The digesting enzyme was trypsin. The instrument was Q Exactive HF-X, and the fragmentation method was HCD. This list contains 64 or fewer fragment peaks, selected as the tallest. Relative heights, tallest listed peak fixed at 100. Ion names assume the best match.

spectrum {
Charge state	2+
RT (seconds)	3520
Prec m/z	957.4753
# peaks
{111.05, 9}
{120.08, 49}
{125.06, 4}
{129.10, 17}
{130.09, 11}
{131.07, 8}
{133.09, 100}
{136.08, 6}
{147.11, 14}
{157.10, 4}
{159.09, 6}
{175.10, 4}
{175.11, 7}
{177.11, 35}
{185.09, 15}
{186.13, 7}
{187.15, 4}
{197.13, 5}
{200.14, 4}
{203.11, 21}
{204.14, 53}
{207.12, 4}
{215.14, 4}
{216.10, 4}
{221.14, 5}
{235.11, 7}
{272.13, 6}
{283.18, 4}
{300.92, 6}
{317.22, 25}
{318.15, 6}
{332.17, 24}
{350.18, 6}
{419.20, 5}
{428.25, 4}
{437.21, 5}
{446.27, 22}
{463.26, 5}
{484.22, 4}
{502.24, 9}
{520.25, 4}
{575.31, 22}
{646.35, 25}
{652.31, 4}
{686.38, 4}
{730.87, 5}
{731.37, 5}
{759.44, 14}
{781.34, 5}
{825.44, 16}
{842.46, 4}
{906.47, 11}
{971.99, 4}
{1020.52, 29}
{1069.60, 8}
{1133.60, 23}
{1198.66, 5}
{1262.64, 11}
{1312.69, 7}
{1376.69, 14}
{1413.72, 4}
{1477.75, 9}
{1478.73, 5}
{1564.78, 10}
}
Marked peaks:
147.11,y1 +K
204.14,y2 +G
317.22,y3 +I
446.27,y4 +E
575.31,y5 +E
646.35,y6 +A
759.44,y7 +L
906.47,y8 +M(ox)
1020.52,y9 +N
1133.60,y10 +L
1262.64,y11 +E
1376.69,y12 +N
1477.75,y13 +T
1564.78,y14 +S
203.11,b2 +TT
350.18,b3 +F
437.21,b4 +S
781.34,b7 +TNE
129.10,y1-H2O
130.09,y1-NH3
186.13,y2-H2O
428.25,y4-H2O
1069.60,y10-CH4SO
1312.69,y12-CH4SO
185.09,b2-H2O
332.17,b3-H2O
419.20,b4-H2O
520.25,b5-H2O
175.11,a2
207.12,int(FS-CO)
216.10,int(TN)
235.11,int(FS)
120.08,imm. F
Peptide candidates:
  TTFSTNELNM(ox)LAEEIGK (prob. 0.99)
Calculated monoisotopic mass: 1912.9088 Da
Mass error: +14.2 ppm
Share of listed intensity explained: 63%
Bonds covered: 15 of 16
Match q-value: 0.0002
Stretches of unproven order: none